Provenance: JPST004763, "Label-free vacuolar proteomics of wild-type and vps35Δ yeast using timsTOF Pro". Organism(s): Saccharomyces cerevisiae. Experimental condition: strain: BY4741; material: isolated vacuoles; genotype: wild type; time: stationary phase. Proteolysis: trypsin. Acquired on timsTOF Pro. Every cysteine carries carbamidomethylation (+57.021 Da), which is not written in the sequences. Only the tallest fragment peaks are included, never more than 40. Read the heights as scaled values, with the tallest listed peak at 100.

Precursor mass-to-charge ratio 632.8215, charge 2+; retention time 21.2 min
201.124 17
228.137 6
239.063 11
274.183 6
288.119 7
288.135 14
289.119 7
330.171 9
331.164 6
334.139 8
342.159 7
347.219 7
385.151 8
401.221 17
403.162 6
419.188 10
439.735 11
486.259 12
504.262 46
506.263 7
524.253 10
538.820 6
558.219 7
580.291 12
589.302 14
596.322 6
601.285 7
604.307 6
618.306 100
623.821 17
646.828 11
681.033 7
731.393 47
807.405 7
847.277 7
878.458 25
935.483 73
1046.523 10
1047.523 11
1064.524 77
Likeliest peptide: SIEGFLNDLEK (99%)
Formula: C56H89N13O20; Monoisotopic mass: 1263.6347 Da; Bond coverage: 7 of 10; Protein: Uncharacterized protein YOR020W-A (YOR020W-A, Q3E824); Taxon: Saccharomyces cerevisiae; Observed mass: 1263.628 Da
Marked peaks: 504.26 -> y4, 618.31 -> y5, 731.39 -> y6, 878.46 -> y7, 439.74 -> y7++, 935.48 -> y8, 1064.52 -> y9, 589.30 -> y10++, 201.12 -> b2, 330.17 -> b3, 486.26 -> y4-H2O, 601.29 -> y5-NH3, 1046.52 -> y9-H2O, 524.25 -> y9-NH3++, 623.82 -> parent-H2O++, 334.14 -> internal EGF, 1047.52 -> y9-H2O isotope